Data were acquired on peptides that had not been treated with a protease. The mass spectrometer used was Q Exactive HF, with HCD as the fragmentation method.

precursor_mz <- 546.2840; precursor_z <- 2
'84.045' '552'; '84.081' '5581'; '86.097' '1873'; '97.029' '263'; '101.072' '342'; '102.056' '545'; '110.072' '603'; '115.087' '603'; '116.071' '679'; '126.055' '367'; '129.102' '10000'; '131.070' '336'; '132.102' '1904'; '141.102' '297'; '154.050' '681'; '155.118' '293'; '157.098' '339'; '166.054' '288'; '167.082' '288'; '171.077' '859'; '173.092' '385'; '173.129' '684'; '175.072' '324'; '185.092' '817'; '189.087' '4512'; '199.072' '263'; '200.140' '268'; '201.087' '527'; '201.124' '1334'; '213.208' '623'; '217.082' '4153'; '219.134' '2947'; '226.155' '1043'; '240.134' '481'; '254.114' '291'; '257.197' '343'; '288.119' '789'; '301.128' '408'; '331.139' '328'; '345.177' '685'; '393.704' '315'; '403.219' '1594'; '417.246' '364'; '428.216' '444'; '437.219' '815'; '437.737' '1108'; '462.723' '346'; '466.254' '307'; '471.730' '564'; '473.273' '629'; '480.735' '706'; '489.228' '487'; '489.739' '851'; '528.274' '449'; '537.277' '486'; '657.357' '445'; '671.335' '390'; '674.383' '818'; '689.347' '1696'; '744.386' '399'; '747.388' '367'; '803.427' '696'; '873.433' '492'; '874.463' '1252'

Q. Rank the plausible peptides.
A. SEKKTDPSSL [99%]

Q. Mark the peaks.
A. immonium E-H2O 84.045; immonium K-NH3 84.081; immonium L/I 86.097; immonium E 102.056; y1 132.102; PS-CO internal 157.098; PS-H2O internal 167.082; SS internal 175.072; PS internal 185.092; a2 189.087; b2-H2O 199.072; y2-H2O 201.124; b2 217.082; y2 219.134; KK internal 257.197; b3 345.177; b7^2 393.704; y4 403.219; b8-H2O^2 428.216; b8^2 437.219; b9-H2O^2 471.730; b4 473.273; b9^2 480.735; parent-H2O^2 537.277; b6-H2O 671.335; b6 689.347; y7 747.388; b8 873.433

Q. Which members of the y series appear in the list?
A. y1, y2, y4 and y7.

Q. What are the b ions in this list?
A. b2, b3, b4, b6, b7, b8 and b9.